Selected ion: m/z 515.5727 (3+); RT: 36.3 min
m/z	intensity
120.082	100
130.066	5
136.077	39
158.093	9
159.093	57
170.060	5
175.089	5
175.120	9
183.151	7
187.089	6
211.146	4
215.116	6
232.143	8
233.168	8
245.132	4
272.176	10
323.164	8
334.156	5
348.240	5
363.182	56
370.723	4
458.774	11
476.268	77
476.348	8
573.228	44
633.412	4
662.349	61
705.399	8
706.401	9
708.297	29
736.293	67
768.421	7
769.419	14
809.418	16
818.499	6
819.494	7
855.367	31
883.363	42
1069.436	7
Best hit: RDEDGYFWIMGR
ID confidence: very high
Mods: none
Molecular formula: C69H97N19O20S
Theoretical neutral mass: 1543.6878 Da
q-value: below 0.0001
Precursor neutral mass: 1543.696 Da
Explained peaks:
  120.082 Imm-F
  136.077 Imm-Y
  158.093 y1-NH3
  159.093 Imm-W
  175.120 y1
  215.116 y2-NH3
  232.143 y2
  245.132 IM internal
  323.164 y5-NH3^2
  334.156 FW internal
  363.182 y3
  476.268 y4
  573.228 b5
  662.349 y5
  708.297 a6
  736.293 b6
  809.418 y6
  855.367 a7
  883.363 b7
  1069.436 b8

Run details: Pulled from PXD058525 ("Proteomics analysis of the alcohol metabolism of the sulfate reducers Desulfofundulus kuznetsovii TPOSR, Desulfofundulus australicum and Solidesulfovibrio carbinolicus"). The sample: material: cells; genotype: wild type; treatment: electron donor: methanol; dose: 20 mM; medium: sulfate basal medium with cobalt and vitamin B12; time: mid-exponential phase. Peptides were produced with trypsin as the protease. MS instrument: Orbitrap Exploris 480 | fragmentation: HCD.